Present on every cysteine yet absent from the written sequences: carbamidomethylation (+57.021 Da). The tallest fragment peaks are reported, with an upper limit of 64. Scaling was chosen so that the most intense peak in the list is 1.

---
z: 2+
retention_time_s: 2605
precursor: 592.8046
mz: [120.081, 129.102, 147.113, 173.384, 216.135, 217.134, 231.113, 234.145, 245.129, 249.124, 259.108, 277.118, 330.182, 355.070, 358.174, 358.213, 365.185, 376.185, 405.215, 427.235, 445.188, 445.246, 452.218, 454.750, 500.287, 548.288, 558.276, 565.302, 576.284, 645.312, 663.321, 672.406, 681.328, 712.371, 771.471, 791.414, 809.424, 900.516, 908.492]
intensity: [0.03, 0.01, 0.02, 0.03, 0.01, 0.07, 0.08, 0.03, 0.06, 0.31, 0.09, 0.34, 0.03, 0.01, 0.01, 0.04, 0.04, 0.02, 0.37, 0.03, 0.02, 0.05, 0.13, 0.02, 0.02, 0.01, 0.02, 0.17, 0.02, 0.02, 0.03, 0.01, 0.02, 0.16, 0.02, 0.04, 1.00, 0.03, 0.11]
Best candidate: EFVPFLSMSK, probability 0.99
Cleavages seen: 8 of 9
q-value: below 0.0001
Protein: Acyl-CoA dehydrogenase (mmgC3, A0A0D8FUZ2)
Protein positions: 317-326
Taxon: Ferrimicrobium acidiphilum
Measured neutral mass: 1183.595 Da
Ion assignments: 120.081 imm(F), 129.102 y1-H2O, 147.113 y1, 216.135 y2-H2O, 217.134 PF-CO internal, 234.145 y2, 245.129 PF internal, 249.124 a2, 259.108 b2-H2O, 277.118 b2, 358.174 b3-H2O, 358.213 PFL internal, 365.185 y3, 376.185 b3, 405.215 y7²⁺, 445.246 PFLS internal, 452.218 y4, 454.750 y8²⁺, 565.302 y5, 576.284 PFLSM internal, 663.321 PFLSMS internal, 712.371 y6, 791.414 y7-H2O, 809.424 y7, 908.492 y8

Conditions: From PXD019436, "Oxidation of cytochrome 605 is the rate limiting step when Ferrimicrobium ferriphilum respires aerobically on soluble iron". The sample is from Ferrimicrobium acidiphilum DSM 19497. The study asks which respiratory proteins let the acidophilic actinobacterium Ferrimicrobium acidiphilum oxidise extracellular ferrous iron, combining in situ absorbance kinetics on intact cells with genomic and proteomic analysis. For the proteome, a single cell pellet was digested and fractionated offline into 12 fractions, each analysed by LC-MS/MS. Experimental condition: strain: DSM 19497; material: cells. The proteins were cleaved with trypsin. Run on Orbitrap Fusion, fragmented with HCD.